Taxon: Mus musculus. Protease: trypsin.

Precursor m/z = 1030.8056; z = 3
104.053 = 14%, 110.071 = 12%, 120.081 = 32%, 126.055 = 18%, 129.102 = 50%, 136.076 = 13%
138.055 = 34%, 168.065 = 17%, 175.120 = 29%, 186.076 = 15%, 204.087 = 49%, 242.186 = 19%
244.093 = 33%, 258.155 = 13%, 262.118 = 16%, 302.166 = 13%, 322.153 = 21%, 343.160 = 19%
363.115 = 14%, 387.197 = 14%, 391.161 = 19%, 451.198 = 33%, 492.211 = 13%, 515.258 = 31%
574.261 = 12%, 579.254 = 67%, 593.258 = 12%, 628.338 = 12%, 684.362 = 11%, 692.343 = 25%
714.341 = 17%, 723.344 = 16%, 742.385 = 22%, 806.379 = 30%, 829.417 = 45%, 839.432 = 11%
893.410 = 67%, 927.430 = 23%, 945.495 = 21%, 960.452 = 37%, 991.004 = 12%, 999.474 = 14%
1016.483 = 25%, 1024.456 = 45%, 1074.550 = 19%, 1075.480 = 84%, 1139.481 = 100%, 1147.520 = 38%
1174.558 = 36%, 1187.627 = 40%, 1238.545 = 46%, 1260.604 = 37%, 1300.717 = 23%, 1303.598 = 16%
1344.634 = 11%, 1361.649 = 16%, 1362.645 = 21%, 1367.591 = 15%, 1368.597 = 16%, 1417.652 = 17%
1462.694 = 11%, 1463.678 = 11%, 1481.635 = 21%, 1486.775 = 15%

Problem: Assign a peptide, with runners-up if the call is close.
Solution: LKEAQNTC[Carbamidomethyl]AMLTTFNEVDMSNIQEM[Oxidation]R
Reliability: 0.99

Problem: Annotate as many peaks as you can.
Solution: imm(M) 104.053; imm(F) 120.081; y1 175.120; b2 242.186; int(NE) 244.093; y2-CH4SO 258.155; int(FN) 262.118; y2 322.153; int(NEV) 343.160; int(C[Carbamidomethyl]AM) 363.115; y3-CH4SO 387.197; int(FNE) 391.161; y3 451.198; int(TFNE) 492.211; y4-CH4SO 515.258; b10++ 574.261; y4 579.254; y5-CH4SO 628.338; b6 684.362; y5 692.343; b13-NH3++ 723.344; y6-CH4SO 742.385; y6 806.379; y7-CH4SO 829.417; y7 893.410; b8-H2O 927.430; y8-CH4SO 960.452; b9 1016.483; y8 1024.456; y9-CH4SO 1075.480; y9 1139.481; b10 1147.520; y10 1238.545; b11 1260.604; y11-CH4SO 1303.598; b12-NH3 1344.634; b12 1361.649; b12 isotope 1362.645; y11 1367.591; y11 isotope 1368.597; b13 1462.694; y12 1481.635

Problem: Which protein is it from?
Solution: Dihydrolipoyllysine-residue succinyltransferase component of 2-oxoglutarate dehydrogenase complex, mitochondrial (Dlst, Q9D2G2), residues 239 to 264.

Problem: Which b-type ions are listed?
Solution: b2, b6, b9, b10, b11, b12 and b13.